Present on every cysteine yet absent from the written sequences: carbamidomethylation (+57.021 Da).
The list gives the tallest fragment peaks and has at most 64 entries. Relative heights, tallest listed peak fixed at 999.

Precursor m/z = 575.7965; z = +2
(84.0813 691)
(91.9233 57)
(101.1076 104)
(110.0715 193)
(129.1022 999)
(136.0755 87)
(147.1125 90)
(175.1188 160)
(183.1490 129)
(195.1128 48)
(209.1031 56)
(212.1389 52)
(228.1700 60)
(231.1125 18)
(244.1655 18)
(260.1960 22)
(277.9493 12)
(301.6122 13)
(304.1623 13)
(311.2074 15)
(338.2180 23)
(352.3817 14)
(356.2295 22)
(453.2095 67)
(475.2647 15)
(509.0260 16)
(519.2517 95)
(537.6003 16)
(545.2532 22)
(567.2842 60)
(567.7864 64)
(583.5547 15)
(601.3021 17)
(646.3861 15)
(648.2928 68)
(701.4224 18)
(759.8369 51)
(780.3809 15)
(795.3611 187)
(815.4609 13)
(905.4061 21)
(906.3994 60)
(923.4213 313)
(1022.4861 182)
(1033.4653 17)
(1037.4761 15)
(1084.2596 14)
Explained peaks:
m/z 175.1188: y1
m/z 304.1623: y2
m/z 519.2517: y4
m/z 648.2928: y5
m/z 795.3611: y6
m/z 923.4213: y7
m/z 1022.4861: y8
m/z 228.1700: b2
m/z 356.2295: b3
m/z 905.4061: y7-H2O
m/z 906.3994: y7-NH3
m/z 453.2095: y7-H2O²⁺
m/z 338.2180: b3-H2O
m/z 101.1076: a1
m/z 567.2842: precursor-NH3²⁺
m/z 84.0813: immonium K-NH3
m/z 567.7864: precursor-NH3²⁺+i
Leading candidate: KVQFESQER
Conf.: almost certain, 99%
Chemical formula: C49H79N15O17 | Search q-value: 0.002 | Neutral mass: 1149.578 Da

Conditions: Digestion enzyme: trypsin. Acquisition instrument: Q Exactive HF.